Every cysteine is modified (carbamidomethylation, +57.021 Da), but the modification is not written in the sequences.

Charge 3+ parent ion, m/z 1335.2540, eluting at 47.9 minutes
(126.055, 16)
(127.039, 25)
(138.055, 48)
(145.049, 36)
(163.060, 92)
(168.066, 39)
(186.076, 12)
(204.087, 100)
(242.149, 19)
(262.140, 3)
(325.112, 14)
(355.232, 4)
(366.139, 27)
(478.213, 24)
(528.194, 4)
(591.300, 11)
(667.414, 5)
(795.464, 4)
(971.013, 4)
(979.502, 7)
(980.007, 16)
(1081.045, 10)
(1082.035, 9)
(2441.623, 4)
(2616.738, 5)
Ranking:
  LQLQALQQNGSSVLSEDK, glycosylated (about 2044 Da of glycan, composition uncertain), taking the precursor as the M+2 isotope peak 0.90
Neutral mass: 4002.740 Da
Interpreted peaks: 138.055 -> oxonium HexNAc fragment, 168.066 -> oxonium HexNAc-2H2O, 186.076 -> oxonium HexNAc-H2O, 204.087 -> oxonium HexNAc, 242.149 -> b2, 262.140 -> y2, 355.232 -> b3, 366.139 -> oxonium HexHexNAc, 478.213 -> y4, 528.194 -> oxonium Hex2HexNAc, 591.300 -> y5, 667.414 -> b6, 795.464 -> b7, 979.502 -> Y0++, 980.007 -> Y0++ iso1, 1081.045 -> Y1++

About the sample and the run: Species of origin: Homo sapiens. Conditions of this sample: strain: HEK293T; material: cell lysate; genotype: Flag-ACE2 overexpression; treatment: bait: Flag-ACE2; extract: anti-FLAG M2 immunoprecipitation, whole gel lane. Proteolysis was carried out with trypsin. Fragmentation was carried out by HCD, with Q Exactive HF as the instrument.